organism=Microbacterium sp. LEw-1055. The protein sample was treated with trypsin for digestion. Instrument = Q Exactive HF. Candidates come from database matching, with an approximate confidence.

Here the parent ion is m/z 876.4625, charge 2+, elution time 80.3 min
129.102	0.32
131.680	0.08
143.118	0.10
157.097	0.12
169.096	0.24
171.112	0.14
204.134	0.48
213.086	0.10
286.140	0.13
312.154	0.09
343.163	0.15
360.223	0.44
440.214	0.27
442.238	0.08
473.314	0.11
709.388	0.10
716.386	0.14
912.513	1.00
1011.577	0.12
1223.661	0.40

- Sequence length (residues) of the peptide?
  Peptide length = 18 residues.

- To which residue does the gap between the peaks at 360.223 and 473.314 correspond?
  Gap 113.091: leucine or isoleucine (L/I), residue mass 113.084.

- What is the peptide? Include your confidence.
  VGLGDSPDVPVNEIGVGK (high, 99%)

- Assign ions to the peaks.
  129.102 [a(2)], 143.118 [internal-GL-CO], 157.097 [b(2)], 171.112 [internal-GL], 204.134 [y(2)], 213.086 [internal-PD], 286.140 [internal-LGD], 312.154 [internal-PDV], 343.163 [internal-VNE], 360.223 [y(4)], 440.214 [internal-PVNE], 473.314 [y(5)], 716.386 [y(7)], 912.513 [y(9)], 1011.577 [y(10)], 1223.661 [y(12)]